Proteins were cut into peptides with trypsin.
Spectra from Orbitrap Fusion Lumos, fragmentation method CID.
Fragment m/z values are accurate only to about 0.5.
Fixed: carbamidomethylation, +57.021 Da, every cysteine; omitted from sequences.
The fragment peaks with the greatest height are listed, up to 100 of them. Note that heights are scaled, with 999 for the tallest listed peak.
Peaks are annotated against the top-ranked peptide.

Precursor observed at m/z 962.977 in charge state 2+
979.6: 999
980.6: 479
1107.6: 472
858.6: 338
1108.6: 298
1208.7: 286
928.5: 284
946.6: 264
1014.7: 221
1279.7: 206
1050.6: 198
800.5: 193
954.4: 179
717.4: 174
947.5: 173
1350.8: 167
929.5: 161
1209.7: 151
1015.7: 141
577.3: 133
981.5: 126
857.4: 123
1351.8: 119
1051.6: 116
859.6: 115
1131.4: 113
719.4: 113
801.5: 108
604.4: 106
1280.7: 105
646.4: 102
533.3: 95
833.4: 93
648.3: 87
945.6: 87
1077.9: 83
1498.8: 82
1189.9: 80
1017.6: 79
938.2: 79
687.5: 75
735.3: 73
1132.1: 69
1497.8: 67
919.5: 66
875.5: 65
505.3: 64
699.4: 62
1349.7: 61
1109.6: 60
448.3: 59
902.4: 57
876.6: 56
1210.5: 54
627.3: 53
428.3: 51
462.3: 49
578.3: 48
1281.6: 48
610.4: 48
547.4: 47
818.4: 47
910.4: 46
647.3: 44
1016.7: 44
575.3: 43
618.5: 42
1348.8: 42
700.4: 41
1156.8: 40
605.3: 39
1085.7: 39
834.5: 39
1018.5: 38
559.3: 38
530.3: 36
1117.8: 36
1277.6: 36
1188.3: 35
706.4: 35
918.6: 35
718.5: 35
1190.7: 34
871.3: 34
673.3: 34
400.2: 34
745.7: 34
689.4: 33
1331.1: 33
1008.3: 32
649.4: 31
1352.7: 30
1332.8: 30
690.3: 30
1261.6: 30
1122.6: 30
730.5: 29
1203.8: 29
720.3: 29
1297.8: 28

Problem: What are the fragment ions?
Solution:
448.3	y3 +LCR
577.3	y4 +E
648.3	y5 +A
719.4	y6 +A
979.6	y8 +PY
1050.6	y9 +A
1107.6	y10 +G
1208.7	y11 +T
1279.7	y12 +A
1350.8	y13 +A
1497.8	y14 +F
428.3	b4
575.3	b5 +F
646.4	b6 +A
717.4	b7 +A
818.4	b8 +T
875.5	b9 +G
946.6	b10 +A
1348.8	b14
1261.6	y12-H2O
1332.8	y13-H2O
699.4	b7-H2O
800.5	b8-H2O
928.5	b10-H2O
547.4	a5
618.5	a6
689.4	a7
918.6	a10
954.4	prec-H2O(2+)
578.3	y4 M+1
647.3	b6 M+1
649.4	y5 M+1
718.5	b7 M+1
720.3	y6 M+1
801.5	b8-H2O M+1
929.5	b10-H2O M+1
947.5	b10 M+1
980.6	y8 M+1
1051.6	y9 M+1
1108.6	y10 M+1
1209.7	y11 M+1
1280.7	y12 M+1
1351.8	y13 M+1

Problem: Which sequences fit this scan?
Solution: IAGWFAATGAPYAAELCR, probability 99%

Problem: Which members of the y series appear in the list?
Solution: y3, y4, y5, y6, y8, y9, y10, y11, y12, y13 and y14.

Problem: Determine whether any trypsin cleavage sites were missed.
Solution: No missed cleavages.

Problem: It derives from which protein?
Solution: UTP--glucose-1-phosphate uridylyltransferase (L860_08465, A0A9X5LTP4), residues 225 to 242 (not unique: other genes encoding it, 1).